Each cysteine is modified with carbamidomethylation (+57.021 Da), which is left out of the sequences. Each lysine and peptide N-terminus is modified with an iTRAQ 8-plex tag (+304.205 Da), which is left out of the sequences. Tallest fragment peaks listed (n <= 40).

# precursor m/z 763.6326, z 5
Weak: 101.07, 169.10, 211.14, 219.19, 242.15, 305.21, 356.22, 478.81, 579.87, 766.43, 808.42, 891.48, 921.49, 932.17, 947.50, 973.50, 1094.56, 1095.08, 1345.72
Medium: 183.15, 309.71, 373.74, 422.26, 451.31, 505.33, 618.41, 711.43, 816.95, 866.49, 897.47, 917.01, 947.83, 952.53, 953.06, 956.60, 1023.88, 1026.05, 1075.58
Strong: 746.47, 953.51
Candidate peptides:
#1 TVLQPLPAPDNTIVM[Oxidation]ATVTEEDKQFK | 99%
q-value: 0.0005
Taxon: Phaeodactylum tricornutum
Precursor neutral mass: 3813.127 Da
Stretches of unproven order: T1-V2, P5-L6, P7-A8, P9-I13, E20-D22, K23-F25
Peak annotations: {"101.07": "imm. Q", "169.10": "PA internal", "183.15": "PL-28 internal", "211.14": "PL internal", "242.15": "LQ internal", "305.21": "intact tag", "451.31": "y1", "505.33": "b2", "579.87": "y4(2+)", "618.41": "b3", "746.47": "b4", "766.43": "y7(2+)", "816.95": "y8(2+)", "866.49": "y9(2+)", "897.47": "y18(3+)", "917.01": "y10(2+)", "952.53": "y11(2+)", "953.51": "y20(3+)", "956.60": "b6", "1026.05": "y12(2+)", "1075.58": "y13(2+)", "1345.72": "y18(2+)"}

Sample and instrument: Sample from Phaeodactylum tricornutum. Experimental condition: material: cells. Protease used: trypsin. Data acquired on LTQ Orbitrap Velos.